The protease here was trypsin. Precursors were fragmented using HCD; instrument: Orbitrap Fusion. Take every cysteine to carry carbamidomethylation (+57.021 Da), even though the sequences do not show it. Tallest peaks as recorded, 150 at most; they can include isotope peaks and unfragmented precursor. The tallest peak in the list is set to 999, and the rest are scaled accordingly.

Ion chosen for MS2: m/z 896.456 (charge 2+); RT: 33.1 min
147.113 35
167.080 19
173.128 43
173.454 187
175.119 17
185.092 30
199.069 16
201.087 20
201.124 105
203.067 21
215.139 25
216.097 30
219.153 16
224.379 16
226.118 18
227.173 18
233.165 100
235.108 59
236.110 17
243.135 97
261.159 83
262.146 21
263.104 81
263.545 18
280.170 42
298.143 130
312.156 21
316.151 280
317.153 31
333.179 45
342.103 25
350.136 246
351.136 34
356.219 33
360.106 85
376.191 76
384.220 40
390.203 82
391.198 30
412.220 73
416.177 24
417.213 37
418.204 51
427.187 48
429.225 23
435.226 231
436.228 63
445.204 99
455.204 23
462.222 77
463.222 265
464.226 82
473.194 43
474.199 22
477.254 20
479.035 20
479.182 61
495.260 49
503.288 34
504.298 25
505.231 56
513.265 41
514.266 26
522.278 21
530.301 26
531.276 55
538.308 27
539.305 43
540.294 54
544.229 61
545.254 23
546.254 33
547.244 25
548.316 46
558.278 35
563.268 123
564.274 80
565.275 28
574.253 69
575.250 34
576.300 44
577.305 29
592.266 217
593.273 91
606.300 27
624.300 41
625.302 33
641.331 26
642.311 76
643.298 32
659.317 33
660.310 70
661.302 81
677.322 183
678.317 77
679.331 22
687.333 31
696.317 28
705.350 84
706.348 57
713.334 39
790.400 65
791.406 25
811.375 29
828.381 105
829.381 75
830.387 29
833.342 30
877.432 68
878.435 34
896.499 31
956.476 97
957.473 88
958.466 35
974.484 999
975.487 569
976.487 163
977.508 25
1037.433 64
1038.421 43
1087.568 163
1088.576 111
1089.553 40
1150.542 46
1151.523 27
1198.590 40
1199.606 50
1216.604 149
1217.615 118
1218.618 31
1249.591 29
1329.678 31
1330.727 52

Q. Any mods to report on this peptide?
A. No modifications to list.

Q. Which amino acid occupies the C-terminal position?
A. Lysine (K)

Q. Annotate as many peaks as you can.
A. {"147.11": "y1 +K", "262.15": "y2 +D", "333.18": "y3 +A", "462.22": "y4 +E", "563.27": "y5 +T", "677.32": "y6 +N", "790.40": "y7 +I", "877.43": "y8 +S", "974.48": "y9 +P", "1087.57": "y10 +I", "1216.60": "y11 +E", "1329.68": "y12 +I", "201.12": "b2 +IS", "316.15": "b3 +D", "463.22": "b4 +F", "576.30": "b5 +I", "705.35": "b6 +E", "545.25": "y5-H2O", "956.48": "y9-H2O", "1198.59": "y11-H2O", "298.14": "b3-H2O", "445.20": "b4-H2O", "687.33": "b6-H2O", "173.13": "a2", "435.23": "a4", "185.09": "internal PS", "201.09": "internal EA", "203.07": "internal SD", "215.14": "internal IE-CO", "233.17": "internal FI-CO", "235.11": "internal DF-CO", "243.14": "internal IE", "261.16": "internal FI", "263.10": "internal DF", "350.14": "internal SDF", "356.22": "internal IEI", "376.19": "internal DFI", "390.20": "internal FIE", "412.22": "internal PSIN", "416.18": "internal NTEA", "503.29": "internal FIEI", "505.23": "internal DFIE", "642.31": "internal PSINTE", "236.11": "internal DF-CO iso1", "317.15": "b3 iso1", "351.14": "internal SDF iso1", "436.23": "a4 iso1", "464.23": "b4 iso1", "564.27": "y5 iso1", "565.28": "y5 iso2", "577.31": "b5 iso1", "706.35": "b6 iso1", "791.41": "y7 iso1", "878.44": "y8 iso1", "957.47": "y9-H2O iso1", "975.49": "y9 iso1", "976.49": "y9 iso2", "1088.58": "y10 iso1", "1217.62": "y11 iso1", "1218.62": "y11 iso2"}

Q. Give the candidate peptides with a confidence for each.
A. ISDFIEIPSINTEADK (99%)

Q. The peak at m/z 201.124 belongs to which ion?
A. m/z 201.124: b2, the first 2 residues (IS), charge 1+.

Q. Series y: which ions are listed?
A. y1, y2, y3, y4, y5, y6, y7, y8, y9, y10, y11 and y12.